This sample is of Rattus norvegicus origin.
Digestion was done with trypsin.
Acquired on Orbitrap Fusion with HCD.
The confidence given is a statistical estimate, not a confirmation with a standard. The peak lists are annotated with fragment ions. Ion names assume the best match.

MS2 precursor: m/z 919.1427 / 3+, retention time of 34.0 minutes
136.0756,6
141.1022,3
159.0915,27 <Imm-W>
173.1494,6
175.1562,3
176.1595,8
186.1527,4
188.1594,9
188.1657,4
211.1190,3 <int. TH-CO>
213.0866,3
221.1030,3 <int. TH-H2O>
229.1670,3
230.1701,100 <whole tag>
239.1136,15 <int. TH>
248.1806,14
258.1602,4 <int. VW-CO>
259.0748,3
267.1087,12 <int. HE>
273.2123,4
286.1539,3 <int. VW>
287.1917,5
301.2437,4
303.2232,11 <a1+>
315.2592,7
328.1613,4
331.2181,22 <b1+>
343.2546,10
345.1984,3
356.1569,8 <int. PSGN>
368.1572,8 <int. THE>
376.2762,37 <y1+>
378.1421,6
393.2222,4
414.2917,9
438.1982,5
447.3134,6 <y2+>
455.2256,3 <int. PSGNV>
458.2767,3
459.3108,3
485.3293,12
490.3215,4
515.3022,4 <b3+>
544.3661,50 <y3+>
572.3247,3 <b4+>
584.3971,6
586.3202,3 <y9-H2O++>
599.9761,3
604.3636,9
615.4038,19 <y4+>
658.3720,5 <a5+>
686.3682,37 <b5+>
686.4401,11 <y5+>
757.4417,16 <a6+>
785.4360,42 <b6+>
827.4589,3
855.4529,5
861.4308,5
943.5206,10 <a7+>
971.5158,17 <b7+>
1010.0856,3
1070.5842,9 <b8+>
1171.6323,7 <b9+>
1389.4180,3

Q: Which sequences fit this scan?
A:
* [TMT6plex]-TPSGNVWVTHEEM[Oxidation]ENLAAPAK[TMT6plex] (prob. 99%)

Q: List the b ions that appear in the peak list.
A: b1, b3, b4, b5, b6, b7, b8 and b9.

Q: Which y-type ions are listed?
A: y1, y2, y3, y4 and y5.

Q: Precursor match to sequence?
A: The calculated m/z equals 919.1424; accordingly, the error equals +0.4 ppm.

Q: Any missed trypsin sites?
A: None present.